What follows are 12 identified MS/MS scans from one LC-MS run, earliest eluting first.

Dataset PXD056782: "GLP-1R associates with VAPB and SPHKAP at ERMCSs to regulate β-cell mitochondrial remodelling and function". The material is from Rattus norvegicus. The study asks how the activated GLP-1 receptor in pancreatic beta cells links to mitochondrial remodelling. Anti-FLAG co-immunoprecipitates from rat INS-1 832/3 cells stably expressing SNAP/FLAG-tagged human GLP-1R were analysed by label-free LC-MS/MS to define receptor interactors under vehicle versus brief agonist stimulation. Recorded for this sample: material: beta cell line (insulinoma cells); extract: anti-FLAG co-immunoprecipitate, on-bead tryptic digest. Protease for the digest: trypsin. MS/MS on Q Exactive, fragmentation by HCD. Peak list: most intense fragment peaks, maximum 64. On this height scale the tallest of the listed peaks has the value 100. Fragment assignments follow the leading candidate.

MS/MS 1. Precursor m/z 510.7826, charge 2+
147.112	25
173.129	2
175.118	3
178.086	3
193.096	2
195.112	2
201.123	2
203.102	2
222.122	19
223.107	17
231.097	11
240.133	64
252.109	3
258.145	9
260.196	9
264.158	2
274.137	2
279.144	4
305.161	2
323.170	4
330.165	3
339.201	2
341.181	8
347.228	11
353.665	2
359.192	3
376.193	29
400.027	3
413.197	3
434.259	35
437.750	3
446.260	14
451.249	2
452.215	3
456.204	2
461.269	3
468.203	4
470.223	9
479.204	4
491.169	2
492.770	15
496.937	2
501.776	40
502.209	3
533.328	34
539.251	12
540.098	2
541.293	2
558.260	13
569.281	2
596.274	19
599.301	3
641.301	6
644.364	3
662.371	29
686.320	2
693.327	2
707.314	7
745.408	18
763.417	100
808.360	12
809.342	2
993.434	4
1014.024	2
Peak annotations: y1 at 147.11, y2 at 260.20, y3 at 347.23, y4 at 434.26, y5 at 533.33, y6 at 662.37, y7 at 763.42, y8^2+ at 446.26, b2 at 258.15, b3 at 359.19, y6-H2O at 644.36, y7-H2O at 745.41, y8-NH3^2+ at 437.75, b2-H2O at 240.13, b3-H2O at 341.18, b4-H2O at 470.22, precursor-H2O^2+ at 501.78, internal SL-CO at 173.13, internal SL at 201.12, internal TE-CO at 203.10, internal TE at 231.10, internal VSS at 274.14, internal TEV at 330.17
Interpretation: EKTEVSSLK (99%)
Mass error: +0.7 ppm

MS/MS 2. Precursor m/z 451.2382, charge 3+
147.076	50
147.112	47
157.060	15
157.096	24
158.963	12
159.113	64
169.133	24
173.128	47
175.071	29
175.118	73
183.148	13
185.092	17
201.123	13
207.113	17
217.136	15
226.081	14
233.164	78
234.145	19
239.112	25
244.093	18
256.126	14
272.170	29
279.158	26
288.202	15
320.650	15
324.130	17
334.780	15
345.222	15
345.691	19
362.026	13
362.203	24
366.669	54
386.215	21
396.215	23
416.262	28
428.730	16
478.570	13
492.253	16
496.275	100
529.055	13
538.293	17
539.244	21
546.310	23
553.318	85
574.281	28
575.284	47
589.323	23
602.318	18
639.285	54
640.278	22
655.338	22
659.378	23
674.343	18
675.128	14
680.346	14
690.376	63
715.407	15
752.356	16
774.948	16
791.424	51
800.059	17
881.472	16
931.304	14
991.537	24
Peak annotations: y1 at 175.12, y2 at 288.20, y3 at 345.22, y4 at 416.26, y5 at 553.32, y6 at 690.38, y6^2+ at 345.69, y7 at 791.42, y7^2+ at 396.22, y9 at 991.54, y9^2+ at 496.28, y11^2+ at 589.32, b2 at 175.07, b2-H2O at 157.06, b3-H2O at 244.09, a2 at 147.08
Interpretation: SSSVSLTHHAGLR (90%)
Mass error: -5.6 ppm

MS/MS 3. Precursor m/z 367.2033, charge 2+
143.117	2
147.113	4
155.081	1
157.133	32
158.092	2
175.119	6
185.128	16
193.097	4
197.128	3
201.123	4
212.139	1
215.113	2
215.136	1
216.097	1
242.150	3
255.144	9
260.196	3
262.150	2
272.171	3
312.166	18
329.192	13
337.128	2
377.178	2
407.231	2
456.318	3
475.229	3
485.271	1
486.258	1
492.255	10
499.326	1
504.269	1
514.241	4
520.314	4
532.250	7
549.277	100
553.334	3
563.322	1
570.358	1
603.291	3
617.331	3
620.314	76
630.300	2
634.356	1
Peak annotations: y1 at 175.12, y2 at 272.17, y3 at 329.19, y4 at 492.26, y5 at 549.28, y6 at 620.31, b2 at 185.13, b3 at 242.15, y1-NH3 at 158.09, y2-NH3 at 255.14, y3-NH3 at 312.17, y4-NH3 at 475.23, y5-NH3 at 532.25, y6-NH3 at 603.29, a2 at 157.13, internal GP at 155.08
Interpretation: LAGYGPR (99%)
Mass error: +0.2 ppm

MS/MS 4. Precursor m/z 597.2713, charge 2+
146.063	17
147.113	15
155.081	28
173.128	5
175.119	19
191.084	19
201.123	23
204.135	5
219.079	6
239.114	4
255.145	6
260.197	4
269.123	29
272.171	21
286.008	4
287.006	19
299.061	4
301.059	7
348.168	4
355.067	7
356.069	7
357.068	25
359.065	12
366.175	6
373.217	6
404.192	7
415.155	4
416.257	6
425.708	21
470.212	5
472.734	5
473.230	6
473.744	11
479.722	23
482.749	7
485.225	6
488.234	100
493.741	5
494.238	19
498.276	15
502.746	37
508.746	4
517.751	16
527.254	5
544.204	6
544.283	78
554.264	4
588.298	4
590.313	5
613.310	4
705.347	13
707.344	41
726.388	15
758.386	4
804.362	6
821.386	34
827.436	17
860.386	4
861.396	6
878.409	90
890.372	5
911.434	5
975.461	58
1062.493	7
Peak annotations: y1 at 175.12, y2 at 272.17, y3 at 373.22, y5 at 544.28, y6 at 707.34, y7 at 821.39, y8 at 878.41, y9 at 975.46, y9^2+ at 488.23, y10 at 1062.49, b2 at 219.08, y2-NH3 at 255.15, y5-NH3 at 527.25, y7-NH3 at 804.36, y9-NH3^2+ at 479.72, a2 at 191.08, internal PG at 155.08, internal PGN at 269.12
Interpretation: MSPGNYGNTPR (99%)
Mass error: -1.2 ppm

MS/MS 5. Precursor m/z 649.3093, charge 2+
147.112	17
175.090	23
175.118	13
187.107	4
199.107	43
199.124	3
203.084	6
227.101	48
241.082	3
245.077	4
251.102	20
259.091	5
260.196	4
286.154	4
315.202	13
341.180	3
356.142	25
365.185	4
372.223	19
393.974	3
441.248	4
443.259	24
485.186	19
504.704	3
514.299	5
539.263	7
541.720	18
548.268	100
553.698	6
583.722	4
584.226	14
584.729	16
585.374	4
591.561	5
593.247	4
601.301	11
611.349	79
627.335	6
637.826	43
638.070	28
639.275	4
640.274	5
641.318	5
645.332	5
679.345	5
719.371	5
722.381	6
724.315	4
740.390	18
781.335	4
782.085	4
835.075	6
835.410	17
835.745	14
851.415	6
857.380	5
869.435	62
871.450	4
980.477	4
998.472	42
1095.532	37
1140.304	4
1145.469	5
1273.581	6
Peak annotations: y1 at 147.11, y3 at 315.20, y4 at 372.22, y5 at 443.26, y6 at 514.30, y7 at 611.35, y8 at 740.39, y9 at 869.44, y10 at 998.47, y11 at 1095.53, y11^2+ at 548.27, b2 at 203.08, y8-H2O at 722.38, y9-H2O at 851.42, y11-H2O^2+ at 539.26, a2 at 175.09, internal PE-CO at 199.11, internal PE at 227.10, internal EE-H2O at 241.08, internal EE at 259.09, internal PEE at 356.14, internal PEEE at 485.19
Interpretation: AMPEEEPAAGPAK (99%)
Mass error: +1.6 ppm

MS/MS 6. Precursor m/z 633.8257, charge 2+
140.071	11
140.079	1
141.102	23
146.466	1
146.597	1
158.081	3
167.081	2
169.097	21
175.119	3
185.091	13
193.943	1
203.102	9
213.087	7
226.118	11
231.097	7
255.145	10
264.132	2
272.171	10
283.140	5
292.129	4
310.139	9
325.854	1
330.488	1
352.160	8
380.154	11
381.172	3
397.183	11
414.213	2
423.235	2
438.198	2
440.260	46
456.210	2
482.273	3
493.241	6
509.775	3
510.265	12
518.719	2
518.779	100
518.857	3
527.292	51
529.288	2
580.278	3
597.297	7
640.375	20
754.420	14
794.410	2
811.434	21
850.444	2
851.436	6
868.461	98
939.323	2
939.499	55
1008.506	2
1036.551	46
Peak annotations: y1 at 175.12, y2 at 272.17, y4 at 440.26, y5 at 527.29, y6 at 640.38, y7 at 754.42, y8 at 811.43, y9 at 868.46, y10 at 939.50, y11 at 1036.55, y11^2+ at 518.78, b2 at 231.10, b5 at 456.21, y2-NH3 at 255.15, y4-NH3 at 423.24, y5-NH3 at 510.27, y8-NH3 at 794.41, y9-H2O at 850.44, y9-NH3 at 851.44, y11-H2O^2+ at 509.78, b2-H2O at 213.09, b3-H2O at 310.14, b4-H2O at 381.17, b5-H2O at 438.20, a2 at 203.10, internal PA-CO at 141.10, internal SP-H2O at 167.08, internal PA at 169.10, internal SP at 185.09, internal PAG at 226.12, internal PAGG at 283.14, internal PAGGN at 397.18
Interpretation: ETPAGGNLSPAPR (99%)
Mass error: +0.3 ppm

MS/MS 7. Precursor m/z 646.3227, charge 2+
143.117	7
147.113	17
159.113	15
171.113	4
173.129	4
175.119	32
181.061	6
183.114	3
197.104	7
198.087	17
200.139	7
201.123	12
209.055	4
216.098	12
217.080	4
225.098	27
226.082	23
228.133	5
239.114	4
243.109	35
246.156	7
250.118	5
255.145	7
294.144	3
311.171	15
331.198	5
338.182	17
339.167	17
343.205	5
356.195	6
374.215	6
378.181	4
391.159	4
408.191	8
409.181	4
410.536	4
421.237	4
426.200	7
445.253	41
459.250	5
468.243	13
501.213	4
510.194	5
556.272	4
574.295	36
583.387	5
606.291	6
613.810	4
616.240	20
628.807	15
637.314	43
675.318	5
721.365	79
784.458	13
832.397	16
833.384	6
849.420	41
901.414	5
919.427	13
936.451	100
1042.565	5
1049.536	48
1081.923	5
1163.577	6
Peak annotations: y1 at 175.12, y2 at 246.16, y3 at 374.22, y4 at 445.25, y5 at 574.30, y6 at 721.37, y7 at 849.42, y8 at 936.45, y9 at 1049.54, y10 at 1163.58, b2 at 243.11, b3 at 356.20, y7-NH3 at 832.40, y8-NH3 at 919.43, b2-H2O at 225.10, b2-NH3 at 226.08, b3-H2O at 338.18, b3-NH3 at 339.17, b4-NH3 at 426.20, b8-NH3 at 901.41, precursor-H2O^2+ at 637.31, internal LS-CO at 173.13, internal LS-H2O at 183.11, internal SQ-H2O at 198.09, internal NL-CO at 200.14, internal LS at 201.12, internal SQ at 216.10, internal NL at 228.13
Interpretation: QNLSQFEAQAR (99%)
Mass error: -0.6 ppm

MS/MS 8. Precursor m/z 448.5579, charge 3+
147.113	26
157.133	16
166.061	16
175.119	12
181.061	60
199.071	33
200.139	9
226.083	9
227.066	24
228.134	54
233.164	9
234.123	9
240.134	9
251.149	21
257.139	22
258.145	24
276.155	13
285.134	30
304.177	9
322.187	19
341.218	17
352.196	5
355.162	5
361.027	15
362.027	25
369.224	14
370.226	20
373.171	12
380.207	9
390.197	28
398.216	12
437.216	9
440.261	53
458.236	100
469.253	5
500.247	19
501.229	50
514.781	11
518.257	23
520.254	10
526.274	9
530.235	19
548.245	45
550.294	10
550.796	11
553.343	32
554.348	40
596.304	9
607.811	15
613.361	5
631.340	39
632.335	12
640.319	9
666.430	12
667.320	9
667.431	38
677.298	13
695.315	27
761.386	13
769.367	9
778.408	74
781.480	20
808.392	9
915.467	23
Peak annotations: y1 at 147.11, y2 at 276.16, y3 at 390.20, y4 at 518.26, y5 at 631.34, y6 at 778.41, y7 at 915.47, y7^2+ at 458.24, y8^2+ at 514.78, y9^2+ at 550.29, y10^2+ at 607.81, y2-H2O at 258.15, y3-NH3 at 373.17, y4-H2O at 500.25, y4-NH3 at 501.23, y6-NH3 at 761.39, b2-H2O at 227.07, b5-H2O at 548.25, b6-H2O at 695.32, b7-H2O at 808.39, internal IH at 251.15, internal HF-CO at 257.14, internal HF at 285.13, internal AIH at 322.19, internal IHF at 398.22, internal DAIH at 437.22, internal AIHF at 469.25, internal HFLQ at 526.27, y9^2+ iso1 at 550.80
Interpretation: EDAIHFLQNEK (99%)
Mass error: +0.1 ppm
Further peaks fit a co-eluting peptide: INLIAPPR, 2+, precursor 447.28. Ions: y1 at 175.12, b2 at 228.13, b3 at 341.22, y3 at 369.22, y4 at 440.26, y5 at 553.34, y6 at 666.43

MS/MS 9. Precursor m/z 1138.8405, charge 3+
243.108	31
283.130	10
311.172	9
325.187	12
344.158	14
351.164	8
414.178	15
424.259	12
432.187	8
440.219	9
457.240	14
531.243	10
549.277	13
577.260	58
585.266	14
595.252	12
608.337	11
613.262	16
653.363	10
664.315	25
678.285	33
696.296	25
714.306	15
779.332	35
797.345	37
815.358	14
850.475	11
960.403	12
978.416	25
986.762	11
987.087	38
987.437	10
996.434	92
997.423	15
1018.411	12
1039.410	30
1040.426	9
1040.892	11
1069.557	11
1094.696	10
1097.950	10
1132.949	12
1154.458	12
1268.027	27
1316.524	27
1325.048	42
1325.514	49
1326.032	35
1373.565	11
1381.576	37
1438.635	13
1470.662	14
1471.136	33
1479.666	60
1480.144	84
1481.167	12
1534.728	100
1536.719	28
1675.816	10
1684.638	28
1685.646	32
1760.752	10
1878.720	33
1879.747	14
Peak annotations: y4 at 549.28, y5 at 664.32, y6 at 779.33, y8 at 1039.41, y9 at 1154.46, y14 at 1684.64, y16 at 1878.72, y18^2+ at 1040.89, y20^2+ at 1132.95, y23^2+ at 1268.03, y24^2+ at 1325.05, y25^2+ at 1381.58, y27^2+ at 1479.67, b4 at 457.24, b6 at 653.36, y24-NH3^2+ at 1316.52, y27-H2O^2+ at 1470.66, y27-NH3^2+ at 1471.14, b3-H2O at 325.19, b4-NH3 at 440.22, internal NPV at 311.17, internal TQN at 344.16, internal NPVI at 424.26, y14 iso1 at 1685.65
Interpretation: ITQNPVINGNVALSDGHSNAEEDMEDDTSWR (90%)
Mass error: -2.0 ppm

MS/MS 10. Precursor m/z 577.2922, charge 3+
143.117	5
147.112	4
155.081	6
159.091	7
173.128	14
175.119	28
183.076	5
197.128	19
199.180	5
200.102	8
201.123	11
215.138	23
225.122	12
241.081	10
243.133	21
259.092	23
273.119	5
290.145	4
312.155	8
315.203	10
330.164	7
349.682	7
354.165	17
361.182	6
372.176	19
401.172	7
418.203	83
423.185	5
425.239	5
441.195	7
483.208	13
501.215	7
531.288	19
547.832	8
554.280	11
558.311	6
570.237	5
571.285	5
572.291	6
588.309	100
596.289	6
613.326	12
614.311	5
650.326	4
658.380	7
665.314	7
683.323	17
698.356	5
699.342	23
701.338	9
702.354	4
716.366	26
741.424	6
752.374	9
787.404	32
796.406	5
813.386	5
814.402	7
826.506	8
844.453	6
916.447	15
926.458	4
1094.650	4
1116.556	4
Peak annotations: y1 at 175.12, y2 at 290.15, y3 at 361.18, y4 at 418.20, y5 at 531.29, y6 at 588.31, y7 at 716.37, y8 at 787.40, y9 at 916.45, y11 at 1116.56, b2 at 243.13, b3 at 372.18, b4 at 501.22, b6 at 701.34, y2-NH3 at 273.12, y7-H2O at 698.36, y7-NH3 at 699.34, y7-H2O^2+ at 349.68, b2-H2O at 225.12, b3-H2O at 354.17, b4-H2O at 483.21, b5-H2O at 596.29, b6-H2O at 683.32, b7-H2O at 796.41, a2 at 215.14, precursor-H2O^3+ at 571.29, internal LS-CO at 173.13, internal AQ at 200.10, internal LS at 201.12, internal EE-H2O at 241.08, internal EE at 259.09, internal ELS-H2O at 312.16, internal ELS at 330.16
Interpretation: ELEELSLEAQGIGADR (99%)
Mass error: +1.0 ppm

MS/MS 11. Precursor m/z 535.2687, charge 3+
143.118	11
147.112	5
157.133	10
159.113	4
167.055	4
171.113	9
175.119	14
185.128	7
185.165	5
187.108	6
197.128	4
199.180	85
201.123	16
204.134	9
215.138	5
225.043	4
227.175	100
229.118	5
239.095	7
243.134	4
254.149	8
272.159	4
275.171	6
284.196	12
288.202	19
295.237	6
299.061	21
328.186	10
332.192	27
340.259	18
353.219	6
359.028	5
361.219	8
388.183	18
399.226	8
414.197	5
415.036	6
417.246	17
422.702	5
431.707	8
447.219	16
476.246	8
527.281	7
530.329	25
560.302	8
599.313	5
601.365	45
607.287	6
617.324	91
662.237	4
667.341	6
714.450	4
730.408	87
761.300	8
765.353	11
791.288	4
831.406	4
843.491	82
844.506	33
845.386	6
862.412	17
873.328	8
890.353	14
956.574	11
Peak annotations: y1 at 175.12, y2 at 288.20, y3 at 417.25, y4 at 530.33, y5 at 601.37, y6 at 714.45, y7 at 843.49, b2 at 197.13, b8 at 890.35, b8-NH3 at 873.33, internal PDNYGD at 662.24
Interpretation: VPDNYGDEIAIELR (99%)
Mass error: -2.9 ppm
Further peaks fit a co-eluting peptide: ILILGLDGAGK, 2+, precursor 535.33. Ions: y1 at 147.11, y2 at 204.13, b2 at 227.18, y3 at 275.17, y4 at 332.19, b3 at 340.26, y5 at 447.22, y6 at 560.30, y7 at 617.32, y8 at 730.41, y10 at 956.57

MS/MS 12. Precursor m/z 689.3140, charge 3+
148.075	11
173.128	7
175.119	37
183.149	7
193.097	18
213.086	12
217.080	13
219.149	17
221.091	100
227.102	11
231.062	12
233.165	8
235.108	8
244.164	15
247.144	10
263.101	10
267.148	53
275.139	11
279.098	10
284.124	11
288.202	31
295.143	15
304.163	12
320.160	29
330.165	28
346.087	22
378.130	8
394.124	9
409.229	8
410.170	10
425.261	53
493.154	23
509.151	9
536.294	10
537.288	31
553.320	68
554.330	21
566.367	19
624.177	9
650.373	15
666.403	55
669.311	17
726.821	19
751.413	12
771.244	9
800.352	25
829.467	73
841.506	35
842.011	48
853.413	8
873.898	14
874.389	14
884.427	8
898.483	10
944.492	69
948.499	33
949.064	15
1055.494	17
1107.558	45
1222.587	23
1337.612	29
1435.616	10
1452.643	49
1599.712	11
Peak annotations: y1 at 175.12, y2 at 288.20, y3 at 425.26, y4 at 553.32, y5 at 666.40, y6 at 829.47, y7 at 944.49, y8 at 1107.56, y9 at 1222.59, y10 at 1337.61, y10^2+ at 669.31, y11 at 1452.64, y11^2+ at 726.82, y12 at 1599.71, y12^2+ at 800.35, y13^2+ at 873.90, b2 at 221.09, b3 at 320.16, y4-NH3 at 536.29, y11-NH3 at 1435.62, a2 at 193.10, internal VF-CO at 219.15, internal DD at 231.06, internal FD-CO at 235.11, internal VF at 247.14, internal FD at 263.10, internal FF-CO at 267.15, internal DY at 279.10, internal FF at 295.14, internal GVF at 304.16, internal DDD at 346.09, internal FDD at 378.13, internal DDY at 394.12, internal FFD at 410.17, internal FDDD at 493.15, internal DDDY at 509.15
Interpretation: YGVFFDDDYDYLQHLR (99%)
Mass error: -0.8 ppm